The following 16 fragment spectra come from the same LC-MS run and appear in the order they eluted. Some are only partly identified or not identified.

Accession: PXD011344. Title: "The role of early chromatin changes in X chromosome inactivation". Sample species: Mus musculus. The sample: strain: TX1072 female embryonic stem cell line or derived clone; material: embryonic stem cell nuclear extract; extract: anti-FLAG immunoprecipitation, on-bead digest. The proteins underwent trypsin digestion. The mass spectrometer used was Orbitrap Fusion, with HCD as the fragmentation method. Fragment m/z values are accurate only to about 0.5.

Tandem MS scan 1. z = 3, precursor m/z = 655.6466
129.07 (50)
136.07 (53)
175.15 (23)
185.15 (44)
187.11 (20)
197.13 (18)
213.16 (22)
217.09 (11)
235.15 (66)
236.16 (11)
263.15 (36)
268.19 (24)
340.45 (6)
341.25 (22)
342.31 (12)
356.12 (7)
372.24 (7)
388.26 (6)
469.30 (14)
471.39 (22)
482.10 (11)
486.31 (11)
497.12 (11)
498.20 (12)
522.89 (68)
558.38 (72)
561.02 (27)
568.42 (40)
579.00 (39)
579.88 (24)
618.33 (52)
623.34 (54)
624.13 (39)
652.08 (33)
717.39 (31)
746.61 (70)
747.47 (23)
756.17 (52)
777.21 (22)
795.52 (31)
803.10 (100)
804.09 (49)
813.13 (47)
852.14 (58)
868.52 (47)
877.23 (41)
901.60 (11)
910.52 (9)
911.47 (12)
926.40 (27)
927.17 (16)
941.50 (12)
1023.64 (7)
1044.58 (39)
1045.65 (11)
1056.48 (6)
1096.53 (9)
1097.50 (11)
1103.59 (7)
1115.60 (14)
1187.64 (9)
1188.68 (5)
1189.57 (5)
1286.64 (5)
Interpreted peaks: no ion series assigned
Best match: not identified

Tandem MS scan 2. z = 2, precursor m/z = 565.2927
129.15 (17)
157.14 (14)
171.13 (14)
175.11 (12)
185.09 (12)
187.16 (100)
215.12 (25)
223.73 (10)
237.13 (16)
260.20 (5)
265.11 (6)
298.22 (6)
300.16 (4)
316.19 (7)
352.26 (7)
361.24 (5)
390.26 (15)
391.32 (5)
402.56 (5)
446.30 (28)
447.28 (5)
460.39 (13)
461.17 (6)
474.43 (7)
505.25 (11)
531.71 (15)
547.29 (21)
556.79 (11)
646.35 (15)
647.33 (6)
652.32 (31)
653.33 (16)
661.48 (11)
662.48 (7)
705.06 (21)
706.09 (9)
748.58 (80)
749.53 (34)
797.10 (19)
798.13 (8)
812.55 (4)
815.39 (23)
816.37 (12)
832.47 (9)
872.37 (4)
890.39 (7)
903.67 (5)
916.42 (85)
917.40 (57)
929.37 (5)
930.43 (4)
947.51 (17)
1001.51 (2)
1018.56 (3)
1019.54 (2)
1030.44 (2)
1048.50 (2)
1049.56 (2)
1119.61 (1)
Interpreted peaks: no ion series assigned
Best match: unassigned

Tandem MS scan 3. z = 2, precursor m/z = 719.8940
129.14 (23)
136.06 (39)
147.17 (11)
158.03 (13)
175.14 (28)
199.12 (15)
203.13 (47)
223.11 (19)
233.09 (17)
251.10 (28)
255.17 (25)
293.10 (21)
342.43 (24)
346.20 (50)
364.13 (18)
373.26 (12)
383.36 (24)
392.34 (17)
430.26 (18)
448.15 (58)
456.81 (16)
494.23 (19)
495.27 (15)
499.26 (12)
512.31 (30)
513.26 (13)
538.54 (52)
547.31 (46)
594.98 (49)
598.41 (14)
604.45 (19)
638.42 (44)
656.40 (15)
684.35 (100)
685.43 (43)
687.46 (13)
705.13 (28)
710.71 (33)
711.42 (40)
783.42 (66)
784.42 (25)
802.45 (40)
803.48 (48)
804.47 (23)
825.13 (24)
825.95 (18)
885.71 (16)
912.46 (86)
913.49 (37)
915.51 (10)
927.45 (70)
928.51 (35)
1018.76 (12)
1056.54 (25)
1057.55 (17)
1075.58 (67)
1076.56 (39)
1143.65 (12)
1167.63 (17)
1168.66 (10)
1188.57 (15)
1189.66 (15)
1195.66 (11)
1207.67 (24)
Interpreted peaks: 927.45 -> y8+, 928.51 -> y8+ 13C, 710.71 -> precursor-H2O++, 512.31 -> b4+, 175.14 -> y1+, 255.17 -> y2-NH3+, 1056.54 -> y9+, 383.36 -> b3+, 494.23 -> b4-H2O+, 1057.55 -> y9+ 13C, 1167.63 -> b10+, 199.12 -> a2+, 158.03 -> y1-NH3+, 513.26 -> b4+ 13C, 1195.66 -> y10-NH3+, 1168.66 -> b10+ 13C
Best match: LLREPPTSWSPR
Certainty: strong, 85%

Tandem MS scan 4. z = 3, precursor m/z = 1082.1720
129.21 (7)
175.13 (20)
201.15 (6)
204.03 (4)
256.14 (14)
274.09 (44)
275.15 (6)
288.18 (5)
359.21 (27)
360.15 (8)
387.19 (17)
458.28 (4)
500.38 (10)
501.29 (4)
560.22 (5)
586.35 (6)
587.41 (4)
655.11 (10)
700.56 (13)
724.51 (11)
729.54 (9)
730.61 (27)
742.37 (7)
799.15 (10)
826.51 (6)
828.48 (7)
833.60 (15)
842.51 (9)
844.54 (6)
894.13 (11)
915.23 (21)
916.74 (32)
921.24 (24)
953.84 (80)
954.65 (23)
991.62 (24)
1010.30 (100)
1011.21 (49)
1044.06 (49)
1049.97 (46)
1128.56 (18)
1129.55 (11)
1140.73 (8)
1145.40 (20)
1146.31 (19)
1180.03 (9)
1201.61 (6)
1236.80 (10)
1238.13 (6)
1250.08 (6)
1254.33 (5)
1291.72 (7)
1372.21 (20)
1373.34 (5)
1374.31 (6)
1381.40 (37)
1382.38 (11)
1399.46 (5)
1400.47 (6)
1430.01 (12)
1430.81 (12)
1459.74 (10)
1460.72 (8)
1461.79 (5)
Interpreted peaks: no ion series assigned
Best match: no reliable match

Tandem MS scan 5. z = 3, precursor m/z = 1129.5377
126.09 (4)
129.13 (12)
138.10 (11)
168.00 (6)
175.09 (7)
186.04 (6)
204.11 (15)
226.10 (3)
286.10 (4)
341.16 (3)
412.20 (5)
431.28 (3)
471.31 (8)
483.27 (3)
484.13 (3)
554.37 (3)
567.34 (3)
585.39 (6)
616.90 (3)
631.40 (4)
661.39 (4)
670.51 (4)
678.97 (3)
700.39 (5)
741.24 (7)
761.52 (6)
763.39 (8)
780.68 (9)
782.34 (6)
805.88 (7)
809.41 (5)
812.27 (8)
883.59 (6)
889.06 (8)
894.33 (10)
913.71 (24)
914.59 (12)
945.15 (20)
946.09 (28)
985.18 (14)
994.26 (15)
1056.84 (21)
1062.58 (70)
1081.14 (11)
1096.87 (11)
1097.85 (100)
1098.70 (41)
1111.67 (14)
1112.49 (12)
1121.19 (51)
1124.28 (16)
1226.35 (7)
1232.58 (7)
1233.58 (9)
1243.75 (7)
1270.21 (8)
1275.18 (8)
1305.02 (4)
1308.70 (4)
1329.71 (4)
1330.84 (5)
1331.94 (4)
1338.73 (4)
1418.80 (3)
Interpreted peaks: no ion series assigned
Best match: unidentified

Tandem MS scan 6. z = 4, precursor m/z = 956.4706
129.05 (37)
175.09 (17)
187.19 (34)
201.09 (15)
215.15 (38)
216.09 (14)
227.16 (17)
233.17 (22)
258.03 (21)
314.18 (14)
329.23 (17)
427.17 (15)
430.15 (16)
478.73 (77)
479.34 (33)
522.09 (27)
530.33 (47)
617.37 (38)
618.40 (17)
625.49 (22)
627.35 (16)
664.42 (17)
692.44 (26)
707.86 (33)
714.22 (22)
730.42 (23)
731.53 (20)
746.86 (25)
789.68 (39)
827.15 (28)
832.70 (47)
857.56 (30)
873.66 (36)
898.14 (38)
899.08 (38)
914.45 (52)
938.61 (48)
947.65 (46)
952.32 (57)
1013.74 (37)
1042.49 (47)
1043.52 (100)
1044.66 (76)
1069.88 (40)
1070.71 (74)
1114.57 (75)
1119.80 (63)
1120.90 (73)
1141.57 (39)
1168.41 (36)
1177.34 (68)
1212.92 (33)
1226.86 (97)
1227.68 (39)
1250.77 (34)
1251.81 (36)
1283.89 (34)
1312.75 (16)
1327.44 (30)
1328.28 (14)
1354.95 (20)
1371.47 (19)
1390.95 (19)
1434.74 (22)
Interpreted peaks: 1120.90 -> y18++, 952.32 -> precursor-H2O++++, 914.45 -> y7+, 1042.49 -> y8+, 899.08 -> b16++, 215.15 -> b2+, 187.19 -> a2+, 1327.44 -> b23++, 522.09 -> y8++, 329.23 -> b4+, 175.09 -> y1+, 664.42 -> b7+
Best match: LTGGSFTMKYHDM(ox)PDVIDFLVLRQQFDDAKYR
Certainty: weak, 40%
Next best: LTGGSFTM(ox)KYHDMPDVIDFLVLRQQFDDAKYR [very weak, 35%]

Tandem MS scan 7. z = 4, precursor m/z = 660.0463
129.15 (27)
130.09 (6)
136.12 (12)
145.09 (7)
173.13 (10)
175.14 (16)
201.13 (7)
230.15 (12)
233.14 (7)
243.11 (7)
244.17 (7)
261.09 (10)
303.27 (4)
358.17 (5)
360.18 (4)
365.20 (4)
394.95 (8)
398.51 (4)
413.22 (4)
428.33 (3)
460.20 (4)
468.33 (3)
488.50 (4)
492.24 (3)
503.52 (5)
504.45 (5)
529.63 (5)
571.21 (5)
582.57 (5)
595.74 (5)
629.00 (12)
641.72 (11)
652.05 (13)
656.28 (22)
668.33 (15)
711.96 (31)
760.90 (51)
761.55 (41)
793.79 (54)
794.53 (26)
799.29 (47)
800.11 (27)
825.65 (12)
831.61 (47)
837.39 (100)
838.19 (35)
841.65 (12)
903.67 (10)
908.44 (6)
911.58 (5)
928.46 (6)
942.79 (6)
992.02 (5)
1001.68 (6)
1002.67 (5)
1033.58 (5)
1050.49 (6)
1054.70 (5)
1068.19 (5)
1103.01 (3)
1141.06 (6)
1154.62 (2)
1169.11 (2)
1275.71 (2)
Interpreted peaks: no ion series assigned
Best match: unknown

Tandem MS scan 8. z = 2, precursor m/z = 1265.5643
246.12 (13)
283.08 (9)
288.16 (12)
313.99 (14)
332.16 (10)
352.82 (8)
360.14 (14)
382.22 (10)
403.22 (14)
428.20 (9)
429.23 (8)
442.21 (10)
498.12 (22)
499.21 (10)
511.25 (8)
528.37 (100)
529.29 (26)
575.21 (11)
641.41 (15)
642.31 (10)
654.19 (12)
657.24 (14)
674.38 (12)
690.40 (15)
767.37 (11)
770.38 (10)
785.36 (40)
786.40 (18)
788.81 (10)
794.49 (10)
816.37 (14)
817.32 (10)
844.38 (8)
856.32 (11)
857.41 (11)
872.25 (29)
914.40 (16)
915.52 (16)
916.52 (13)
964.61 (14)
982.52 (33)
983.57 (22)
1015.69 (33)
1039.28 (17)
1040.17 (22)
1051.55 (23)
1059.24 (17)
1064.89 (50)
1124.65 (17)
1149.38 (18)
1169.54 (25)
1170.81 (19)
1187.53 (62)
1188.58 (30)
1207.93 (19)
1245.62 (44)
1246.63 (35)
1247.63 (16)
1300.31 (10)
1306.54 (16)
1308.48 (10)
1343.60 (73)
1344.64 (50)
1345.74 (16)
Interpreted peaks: no ion series assigned
Best match: no reliable match

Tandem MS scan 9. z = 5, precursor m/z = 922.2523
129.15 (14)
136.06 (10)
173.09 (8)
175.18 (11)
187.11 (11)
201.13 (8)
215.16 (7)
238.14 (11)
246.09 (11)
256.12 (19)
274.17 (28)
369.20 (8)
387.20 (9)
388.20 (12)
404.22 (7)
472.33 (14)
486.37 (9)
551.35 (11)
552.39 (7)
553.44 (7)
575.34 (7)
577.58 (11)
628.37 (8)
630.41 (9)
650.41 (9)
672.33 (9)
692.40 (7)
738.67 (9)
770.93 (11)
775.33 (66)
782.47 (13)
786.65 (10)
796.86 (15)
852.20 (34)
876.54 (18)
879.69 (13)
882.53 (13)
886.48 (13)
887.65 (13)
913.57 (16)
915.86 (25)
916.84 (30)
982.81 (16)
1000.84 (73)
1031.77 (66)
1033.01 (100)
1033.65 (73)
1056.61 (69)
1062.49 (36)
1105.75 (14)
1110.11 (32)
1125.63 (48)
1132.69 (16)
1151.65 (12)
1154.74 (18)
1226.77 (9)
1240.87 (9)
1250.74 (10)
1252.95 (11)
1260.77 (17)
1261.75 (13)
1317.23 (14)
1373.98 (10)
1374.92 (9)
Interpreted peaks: no ion series assigned
Best match: no reliable match

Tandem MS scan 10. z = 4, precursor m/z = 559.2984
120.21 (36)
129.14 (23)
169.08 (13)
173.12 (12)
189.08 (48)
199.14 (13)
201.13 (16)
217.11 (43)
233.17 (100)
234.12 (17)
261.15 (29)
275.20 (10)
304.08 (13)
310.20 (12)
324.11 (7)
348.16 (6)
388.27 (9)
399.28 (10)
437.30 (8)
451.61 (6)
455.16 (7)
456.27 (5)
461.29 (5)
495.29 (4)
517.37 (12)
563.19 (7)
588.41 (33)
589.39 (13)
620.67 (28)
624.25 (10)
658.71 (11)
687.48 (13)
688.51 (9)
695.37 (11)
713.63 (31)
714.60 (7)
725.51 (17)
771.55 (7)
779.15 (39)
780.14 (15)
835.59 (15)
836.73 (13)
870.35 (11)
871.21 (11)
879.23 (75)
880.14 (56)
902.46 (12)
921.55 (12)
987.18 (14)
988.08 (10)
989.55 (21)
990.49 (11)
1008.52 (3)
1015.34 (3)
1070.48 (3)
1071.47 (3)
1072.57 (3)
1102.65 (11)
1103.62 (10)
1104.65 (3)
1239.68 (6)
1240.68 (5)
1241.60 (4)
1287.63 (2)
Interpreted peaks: 233.17 -> a2+, 879.23 -> y15++, 779.15 -> y13++, 120.21 -> imm F, 588.41 -> y5+, 713.63 -> y12++, 261.15 -> b2+, 620.67 -> y11++, 129.14 -> y1-H2O+, 989.55 -> y9+, 835.59 -> y14++, 987.18 -> y17++, 589.39 -> y5+ 13C, 687.48 -> y6+, 517.37 -> y4+, 902.46 -> y8+, 658.71 -> y17+++, 1102.65 -> y10+, 990.49 -> y9+ 13C, 275.20 -> y2+, 388.27 -> y3+, 1239.68 -> y11+, 348.16 -> b3+, 1240.68 -> y11+ 13C, 495.29 -> y9++
Best match: FLSESLMWHISSQVAELKK via the M+1 peak
Certainty: strong, 90%

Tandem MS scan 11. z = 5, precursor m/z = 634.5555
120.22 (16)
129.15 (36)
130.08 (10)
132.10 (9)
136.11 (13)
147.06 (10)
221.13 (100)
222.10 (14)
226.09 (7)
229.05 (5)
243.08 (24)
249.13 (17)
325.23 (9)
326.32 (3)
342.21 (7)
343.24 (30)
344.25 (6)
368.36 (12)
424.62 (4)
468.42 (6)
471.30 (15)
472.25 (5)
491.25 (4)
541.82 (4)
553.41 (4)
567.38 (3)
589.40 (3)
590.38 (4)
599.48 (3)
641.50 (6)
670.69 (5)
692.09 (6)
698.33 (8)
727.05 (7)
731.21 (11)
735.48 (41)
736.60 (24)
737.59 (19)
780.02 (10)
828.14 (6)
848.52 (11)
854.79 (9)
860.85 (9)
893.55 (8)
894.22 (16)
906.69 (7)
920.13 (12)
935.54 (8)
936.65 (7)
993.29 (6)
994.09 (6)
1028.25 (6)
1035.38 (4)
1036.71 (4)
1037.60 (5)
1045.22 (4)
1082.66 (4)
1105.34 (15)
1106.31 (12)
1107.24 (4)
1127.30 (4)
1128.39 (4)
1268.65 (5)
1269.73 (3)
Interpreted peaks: 735.48 -> y19-H2O+++ or y19-NH3+++, 129.15 -> y1-H2O+, 243.08 -> b2+, 120.22 -> imm F, 136.11 -> imm Y, 731.21 -> b14++, 147.06 -> y1+, 860.85 -> b24+++, 698.33 -> b7+, 893.55 -> b17++, 1082.66 -> y8-NH3+, 590.38 -> y4+
Best match: ELLSPGTIHSNTPLILVNAVYFK(me)GKWEK
Certainty: moderate, 70%
Next best: ELLSPGTIHSNTPLILVNAVYFKGK(me)WEK [very weak, 20%]

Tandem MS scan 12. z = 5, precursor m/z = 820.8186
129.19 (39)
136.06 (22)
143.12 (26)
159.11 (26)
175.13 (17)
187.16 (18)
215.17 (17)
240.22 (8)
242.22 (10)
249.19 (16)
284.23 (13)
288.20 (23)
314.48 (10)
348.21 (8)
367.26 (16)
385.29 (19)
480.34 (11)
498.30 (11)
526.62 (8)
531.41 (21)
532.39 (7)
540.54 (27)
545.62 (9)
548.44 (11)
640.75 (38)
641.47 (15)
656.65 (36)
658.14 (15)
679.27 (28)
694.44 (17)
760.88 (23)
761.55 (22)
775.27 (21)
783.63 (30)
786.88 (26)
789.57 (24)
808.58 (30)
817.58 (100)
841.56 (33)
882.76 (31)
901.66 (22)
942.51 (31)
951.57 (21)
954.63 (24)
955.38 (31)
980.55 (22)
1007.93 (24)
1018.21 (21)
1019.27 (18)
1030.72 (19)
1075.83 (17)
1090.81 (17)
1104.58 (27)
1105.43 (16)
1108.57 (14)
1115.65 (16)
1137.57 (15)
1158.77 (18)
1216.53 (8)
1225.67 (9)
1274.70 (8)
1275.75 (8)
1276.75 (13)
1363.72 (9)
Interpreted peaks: no ion series assigned
Best match: unknown

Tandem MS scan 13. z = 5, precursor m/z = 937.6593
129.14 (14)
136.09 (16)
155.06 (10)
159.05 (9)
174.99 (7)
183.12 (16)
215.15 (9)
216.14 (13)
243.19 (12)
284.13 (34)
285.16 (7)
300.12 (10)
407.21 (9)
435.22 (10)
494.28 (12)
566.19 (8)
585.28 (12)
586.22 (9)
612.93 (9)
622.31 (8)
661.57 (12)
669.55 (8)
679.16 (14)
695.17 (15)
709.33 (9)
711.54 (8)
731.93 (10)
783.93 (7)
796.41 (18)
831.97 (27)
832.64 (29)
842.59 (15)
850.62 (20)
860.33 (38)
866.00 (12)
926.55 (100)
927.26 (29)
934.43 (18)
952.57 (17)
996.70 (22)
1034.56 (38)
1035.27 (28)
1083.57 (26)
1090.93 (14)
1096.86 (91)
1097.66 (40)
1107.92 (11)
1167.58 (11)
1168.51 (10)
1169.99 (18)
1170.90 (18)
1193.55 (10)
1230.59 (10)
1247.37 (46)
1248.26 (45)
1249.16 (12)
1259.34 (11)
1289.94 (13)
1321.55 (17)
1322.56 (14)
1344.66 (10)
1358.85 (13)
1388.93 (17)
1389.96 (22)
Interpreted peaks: no ion series assigned
Best match: none found

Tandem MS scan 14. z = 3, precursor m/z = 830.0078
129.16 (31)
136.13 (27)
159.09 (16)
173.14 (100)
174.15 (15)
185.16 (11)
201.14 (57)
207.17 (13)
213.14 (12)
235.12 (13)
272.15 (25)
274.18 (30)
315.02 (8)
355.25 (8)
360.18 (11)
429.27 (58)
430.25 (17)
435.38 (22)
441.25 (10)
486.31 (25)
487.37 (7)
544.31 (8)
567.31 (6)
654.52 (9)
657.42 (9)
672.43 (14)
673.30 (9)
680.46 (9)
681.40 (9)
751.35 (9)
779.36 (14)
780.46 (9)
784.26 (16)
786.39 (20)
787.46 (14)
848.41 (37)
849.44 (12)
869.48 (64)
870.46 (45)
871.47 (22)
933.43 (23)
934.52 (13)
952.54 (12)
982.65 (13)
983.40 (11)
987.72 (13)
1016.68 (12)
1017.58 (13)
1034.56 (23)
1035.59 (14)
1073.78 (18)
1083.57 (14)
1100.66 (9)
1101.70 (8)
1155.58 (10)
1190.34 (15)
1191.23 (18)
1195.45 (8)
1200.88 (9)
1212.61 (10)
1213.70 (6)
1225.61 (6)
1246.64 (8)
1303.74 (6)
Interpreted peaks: no ion series assigned
Best match: unknown

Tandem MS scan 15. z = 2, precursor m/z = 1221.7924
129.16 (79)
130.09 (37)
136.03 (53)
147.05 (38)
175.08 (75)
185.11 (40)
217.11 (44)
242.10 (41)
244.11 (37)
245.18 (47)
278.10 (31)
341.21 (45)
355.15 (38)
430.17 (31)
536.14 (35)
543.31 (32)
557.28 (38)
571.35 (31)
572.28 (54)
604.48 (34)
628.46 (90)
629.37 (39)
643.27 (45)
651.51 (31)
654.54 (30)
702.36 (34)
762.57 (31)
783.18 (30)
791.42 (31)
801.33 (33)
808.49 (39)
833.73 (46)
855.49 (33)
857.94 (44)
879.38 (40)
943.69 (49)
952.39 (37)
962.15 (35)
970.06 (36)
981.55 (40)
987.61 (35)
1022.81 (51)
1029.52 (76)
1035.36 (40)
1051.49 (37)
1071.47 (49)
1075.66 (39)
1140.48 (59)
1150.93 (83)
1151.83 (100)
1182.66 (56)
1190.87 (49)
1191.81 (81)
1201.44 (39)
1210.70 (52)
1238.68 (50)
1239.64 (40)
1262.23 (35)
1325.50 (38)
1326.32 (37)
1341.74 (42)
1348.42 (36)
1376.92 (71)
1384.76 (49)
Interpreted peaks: 129.16 -> y1-H2O+, 341.21 -> b3+, 242.10 -> b2+, 147.05 -> y1+, 244.11 -> y2+, 651.51 -> y5-H2O+
Best match: KIVVWLDLLKPIVKQIRRPK
Certainty: very weak, 30%

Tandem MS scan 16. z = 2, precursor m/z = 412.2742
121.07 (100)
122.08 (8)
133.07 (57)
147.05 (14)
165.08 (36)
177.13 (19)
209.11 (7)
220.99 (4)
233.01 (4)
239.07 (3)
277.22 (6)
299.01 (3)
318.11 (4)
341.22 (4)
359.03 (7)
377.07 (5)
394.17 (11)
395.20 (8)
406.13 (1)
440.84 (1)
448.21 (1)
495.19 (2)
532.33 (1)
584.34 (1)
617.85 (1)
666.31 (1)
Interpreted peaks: no ion series assigned
Best match: unknown